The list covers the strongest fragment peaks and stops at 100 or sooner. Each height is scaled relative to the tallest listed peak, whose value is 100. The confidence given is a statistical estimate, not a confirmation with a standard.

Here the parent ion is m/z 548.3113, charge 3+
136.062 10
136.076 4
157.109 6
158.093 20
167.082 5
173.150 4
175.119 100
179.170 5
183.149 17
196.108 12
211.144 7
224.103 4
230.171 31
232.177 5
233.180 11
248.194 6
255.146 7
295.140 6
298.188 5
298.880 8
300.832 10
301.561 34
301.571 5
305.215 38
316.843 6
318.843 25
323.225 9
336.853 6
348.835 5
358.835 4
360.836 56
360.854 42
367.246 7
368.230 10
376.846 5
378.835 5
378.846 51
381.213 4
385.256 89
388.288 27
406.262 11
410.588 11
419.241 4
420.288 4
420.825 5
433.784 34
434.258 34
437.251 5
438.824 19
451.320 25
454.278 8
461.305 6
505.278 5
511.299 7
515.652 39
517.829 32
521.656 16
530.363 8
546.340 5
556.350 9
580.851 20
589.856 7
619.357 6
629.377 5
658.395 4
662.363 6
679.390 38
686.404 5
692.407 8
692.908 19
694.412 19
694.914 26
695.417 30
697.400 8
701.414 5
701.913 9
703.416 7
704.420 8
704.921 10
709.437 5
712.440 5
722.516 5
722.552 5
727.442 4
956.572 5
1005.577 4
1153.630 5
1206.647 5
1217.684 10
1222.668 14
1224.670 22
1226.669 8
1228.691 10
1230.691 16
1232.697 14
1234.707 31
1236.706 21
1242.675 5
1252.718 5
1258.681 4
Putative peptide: (tmtpro)-EK(tmtpro)PAGS(ph)PIR (confidence 99%)
Elemental formula: C57[13C]14H122N15[15N]4O22P
Monoisotopic mass: 1641.9101 Da
Mass error: +1.2 ppm
Explained intensity: 36%
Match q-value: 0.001
Order not fixed by the main ion series: P3-A4, P7-I8
Ion assignments:
| m/z | ion |
|---|---|
| 175.119 | y1+ |
| 385.256 | y3+ |
| 515.652 | parent-H3PO4+++ |
| 679.390 | y7-H3PO4+ |
| 305.215 | cleaved tag |
| 433.784 | b2++ |
| 434.258 | b1+ |
| 517.829 | b4++ |
| 580.851 | b6-H3PO4++ |
| 158.093 | y1-NH3+ |
| 406.262 | a1+ |
| 368.230 | y3-NH3+ |
| 556.350 | y8-H3PO4++ |
| 454.278 | y4-H3PO4+ |
| 367.246 | y3-H2O+ |
| 511.299 | y5-H3PO4+ |
| 157.109 | y1-H2O+ |
| 546.340 | b5++ |
| 629.377 | b7-H3PO4++ |
| 1258.681 | b6+ |

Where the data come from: Organism of origin: Mus musculus. Experimental condition: material: brain. The digest was prepared with trypsin. Spectra were acquired by HCD fragmentation; the instrument was Q Exactive HF.